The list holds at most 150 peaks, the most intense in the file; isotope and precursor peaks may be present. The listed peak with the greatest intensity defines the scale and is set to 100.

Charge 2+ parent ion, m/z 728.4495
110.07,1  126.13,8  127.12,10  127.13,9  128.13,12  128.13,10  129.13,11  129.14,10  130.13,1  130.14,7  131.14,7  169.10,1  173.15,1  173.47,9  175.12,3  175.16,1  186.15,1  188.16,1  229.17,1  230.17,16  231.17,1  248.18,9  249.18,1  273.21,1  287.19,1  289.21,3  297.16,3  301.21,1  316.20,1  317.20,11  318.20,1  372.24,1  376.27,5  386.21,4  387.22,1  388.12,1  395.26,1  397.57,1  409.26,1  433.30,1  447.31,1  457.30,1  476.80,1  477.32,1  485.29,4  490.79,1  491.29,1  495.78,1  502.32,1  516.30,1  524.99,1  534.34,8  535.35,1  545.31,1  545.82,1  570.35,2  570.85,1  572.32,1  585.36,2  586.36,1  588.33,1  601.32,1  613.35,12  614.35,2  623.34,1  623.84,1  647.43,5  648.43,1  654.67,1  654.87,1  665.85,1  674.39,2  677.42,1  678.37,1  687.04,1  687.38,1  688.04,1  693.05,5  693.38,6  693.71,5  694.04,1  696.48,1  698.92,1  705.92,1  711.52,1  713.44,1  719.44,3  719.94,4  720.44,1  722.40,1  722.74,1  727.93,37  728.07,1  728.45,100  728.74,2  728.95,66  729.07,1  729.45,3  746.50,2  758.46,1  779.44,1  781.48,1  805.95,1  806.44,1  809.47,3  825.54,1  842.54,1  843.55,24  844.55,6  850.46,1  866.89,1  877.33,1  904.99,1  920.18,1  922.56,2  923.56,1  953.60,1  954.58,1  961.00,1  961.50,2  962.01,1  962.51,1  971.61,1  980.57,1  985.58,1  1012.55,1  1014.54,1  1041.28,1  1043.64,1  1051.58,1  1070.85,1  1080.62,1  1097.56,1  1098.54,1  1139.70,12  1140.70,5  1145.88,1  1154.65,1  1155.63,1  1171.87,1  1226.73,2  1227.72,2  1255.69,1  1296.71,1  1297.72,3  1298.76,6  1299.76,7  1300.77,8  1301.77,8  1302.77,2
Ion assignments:
  376.27 y1
  477.32 y2
  534.34 y3
  647.43 y4
  746.50 y5
  843.55 y6
  971.61 y7
  1139.70 y9
  570.35 y9++
  317.20 b1
  485.29 b3
  613.35 b4
  809.47 b6
  922.56 b7
  1080.62 b9
  825.54 y6-H2O
  953.60 y7-H2O
  954.58 y7-NH3
  693.38 b5-NH3
  289.21 a1
  457.30 a3
  585.36 a4
  781.48 a6
  719.44 prec-H2O++
  719.94 prec-NH3++
  728.45 prec++
  169.10 int PA
  297.16 int PAQ
  230.17 intact tag
  126.13 tag reporter
  127.12 tag reporter
  127.13 tag reporter
  128.13 tag reporter
  128.13 tag reporter
  129.13 tag reporter
  129.14 tag reporter
  130.13 tag reporter
  130.14 tag reporter
  131.14 tag reporter
  231.17 intact tag iso1
  318.20 b1 iso1
  535.35 y3 iso1
  570.85 y9++ iso1
  586.36 a4 iso1
  614.35 b4 iso1
  648.43 y4 iso1
  720.44 prec-NH3++ iso1
  728.95 prec++ iso1
  729.45 prec++ iso2
  844.55 y6 iso1
  923.56 b7 iso1
  1140.70 y9 iso1
Peptide matches:
* (+229.16)-SPAQPVLGTK(+229.16) 0.99
Molecular formula: C60[13C]8H116N14[15N]2O18
Precursor error: -1.2 ppm
Explained intensity: 69%
Bond coverage: 8 of 9
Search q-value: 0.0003
Source protein: Spindle assembly checkpoint component MAD1 (CTHT_0036630, G0S7K4)
Protein positions: 467-476
Taxon: Chaetomium thermophilum
Observed mass: 1454.884 Da
Residues whose order the peaks leave open: P2-A3

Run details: The sample derives from Thermochaetoides thermophila. The sample: strain: CGMCC 3.17990; material: mycelium; medium: CCM medium; time: 3 days growth; temperature: 30, 50 and 55 °C mixed in one TMT set; fraction: 17. enzyme=trypsin. The instrument was Q Exactive Plus, and the fragmentation method was HCD.